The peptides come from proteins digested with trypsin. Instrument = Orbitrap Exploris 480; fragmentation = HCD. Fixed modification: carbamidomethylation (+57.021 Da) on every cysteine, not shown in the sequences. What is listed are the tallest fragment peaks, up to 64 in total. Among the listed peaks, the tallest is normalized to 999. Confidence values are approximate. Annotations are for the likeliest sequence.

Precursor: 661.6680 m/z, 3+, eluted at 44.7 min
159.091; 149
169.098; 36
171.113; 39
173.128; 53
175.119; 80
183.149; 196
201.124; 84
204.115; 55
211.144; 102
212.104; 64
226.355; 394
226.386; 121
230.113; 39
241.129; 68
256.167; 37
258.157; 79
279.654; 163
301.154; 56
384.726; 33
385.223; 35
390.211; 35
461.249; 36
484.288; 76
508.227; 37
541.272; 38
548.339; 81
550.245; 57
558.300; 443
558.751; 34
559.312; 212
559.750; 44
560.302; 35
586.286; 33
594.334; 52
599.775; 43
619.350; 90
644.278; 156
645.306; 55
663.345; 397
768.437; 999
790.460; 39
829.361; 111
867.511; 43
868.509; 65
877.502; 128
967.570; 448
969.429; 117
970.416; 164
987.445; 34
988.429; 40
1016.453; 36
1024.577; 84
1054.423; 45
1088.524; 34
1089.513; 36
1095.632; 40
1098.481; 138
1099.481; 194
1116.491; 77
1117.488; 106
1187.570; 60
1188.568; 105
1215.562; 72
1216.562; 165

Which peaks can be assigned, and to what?
- y1 +R, 175.119
- y4 +SAG, 390.211
- y5 +A, 461.249
- y6 +P, 558.300
- y6(2+), 279.654
- y8 +PL, 768.437
- y8(2+), 384.726
- y9 +V, 867.511
- b2 +TR, 258.157
- b5 +PAC, 586.286
- b7 +QD, 829.361
- b8(2+) +W, 508.227
- b9 +T, 1116.491
- b9(2+), 558.751
- b10 +V, 1215.562
- y6-NH3, 541.272
- b2-NH3, 241.129
- b9-H2O, 1098.481
- b10-NH3(2+), 599.775
- a10, 1187.570
- int(PA), 169.098
- int(TV-CO), 173.128
- int(PL-CO), 183.149
- int(TV), 201.124
- int(PL), 211.144
- int(ASA-H2O), 212.104
- int(ASA), 230.113
- immonium W, 159.091
- b9 iso1, 1117.488

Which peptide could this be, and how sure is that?
TRPACQDWTVPLPASAGR
Confidence in the match: 99%